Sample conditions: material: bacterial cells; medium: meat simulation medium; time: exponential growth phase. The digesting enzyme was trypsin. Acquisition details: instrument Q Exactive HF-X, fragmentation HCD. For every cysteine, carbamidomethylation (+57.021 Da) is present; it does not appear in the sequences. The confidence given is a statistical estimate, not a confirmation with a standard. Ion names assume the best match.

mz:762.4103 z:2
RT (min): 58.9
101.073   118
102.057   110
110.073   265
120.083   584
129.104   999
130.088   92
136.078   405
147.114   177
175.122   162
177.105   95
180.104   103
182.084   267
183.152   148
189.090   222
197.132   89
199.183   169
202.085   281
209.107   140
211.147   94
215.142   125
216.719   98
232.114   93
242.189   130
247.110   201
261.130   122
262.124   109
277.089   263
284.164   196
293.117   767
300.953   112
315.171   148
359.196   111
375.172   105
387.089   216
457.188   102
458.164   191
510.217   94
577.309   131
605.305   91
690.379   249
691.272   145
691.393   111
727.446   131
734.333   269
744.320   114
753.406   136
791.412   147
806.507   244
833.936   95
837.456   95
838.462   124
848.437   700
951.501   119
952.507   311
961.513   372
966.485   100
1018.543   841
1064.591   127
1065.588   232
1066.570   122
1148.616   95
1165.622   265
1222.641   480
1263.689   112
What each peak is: y1 at 175.122 | y6 at 791.412 | y7 at 848.437 | y8 at 961.513 | y9 at 1018.543 | y10 at 1165.622 | y11 at 1222.641 | b2 at 189.090 | b4 at 359.196 | b3-18 at 284.164 | parent-18(2+) at 753.406 | internal GFG at 262.124 | internal TSW at 375.172 | imm. E at 102.057 | imm. F at 120.083
Candidate peptides: {"TSLGFGLGTSWIER": 0.99}
PTMs: none | Calculated monoisotopic mass: 1522.7780 Da | Precursor error: +18.4 ppm | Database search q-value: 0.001 | Source protein: Anaerobic ribonucleoside-triphosphate reductase (nrdD, A0AAW9K2U6) | Location: 315-328 | Observed mass: 1522.806 Da